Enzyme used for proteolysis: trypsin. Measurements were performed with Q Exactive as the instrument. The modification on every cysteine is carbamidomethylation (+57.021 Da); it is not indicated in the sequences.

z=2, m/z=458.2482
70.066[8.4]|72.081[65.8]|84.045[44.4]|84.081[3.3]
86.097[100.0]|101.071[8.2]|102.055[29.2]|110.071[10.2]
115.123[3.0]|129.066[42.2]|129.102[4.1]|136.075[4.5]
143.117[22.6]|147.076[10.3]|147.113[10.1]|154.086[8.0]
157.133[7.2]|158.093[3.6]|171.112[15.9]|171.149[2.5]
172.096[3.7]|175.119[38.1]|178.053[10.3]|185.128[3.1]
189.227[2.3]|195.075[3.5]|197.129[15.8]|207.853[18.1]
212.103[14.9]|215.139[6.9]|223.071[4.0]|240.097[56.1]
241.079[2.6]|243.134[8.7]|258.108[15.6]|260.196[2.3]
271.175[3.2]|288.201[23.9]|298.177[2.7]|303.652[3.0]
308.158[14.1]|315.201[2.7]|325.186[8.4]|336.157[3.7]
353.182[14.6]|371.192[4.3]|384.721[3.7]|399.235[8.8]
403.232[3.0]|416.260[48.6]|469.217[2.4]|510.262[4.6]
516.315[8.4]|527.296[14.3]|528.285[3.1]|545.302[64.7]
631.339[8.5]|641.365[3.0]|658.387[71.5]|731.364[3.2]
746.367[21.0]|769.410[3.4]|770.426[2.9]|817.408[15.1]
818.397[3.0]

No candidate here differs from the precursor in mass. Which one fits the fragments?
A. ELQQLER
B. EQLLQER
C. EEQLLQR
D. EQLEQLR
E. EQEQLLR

Candidate D. How many b and y ions match? 4 for A, 5 for B, 2 for C, 7 for D and 4 for E.

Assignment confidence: 0.99
Marked peaks:
84.045,imm E-H2O
86.097,imm L/I
101.071,imm Q
102.055,a1
158.093,y1-NH3
175.119,y1
215.139,internal-LE-CO
240.097,b2-H2O
241.079,b2-NH3
243.134,internal-LE
258.108,b2
271.175,y2-NH3
288.201,y2
353.182,b3-H2O
371.192,b3
384.721,y6-H2O++
399.235,y3-NH3
416.260,y3
527.296,y4-H2O
545.302,y4
641.365,y5-NH3
658.387,y5
Probably mixed in: VADDLVER/2 at m/z 458.74, with b2 171.112, y3 403.232, y4 516.315, y5 631.339, y6 746.367, y7 817.408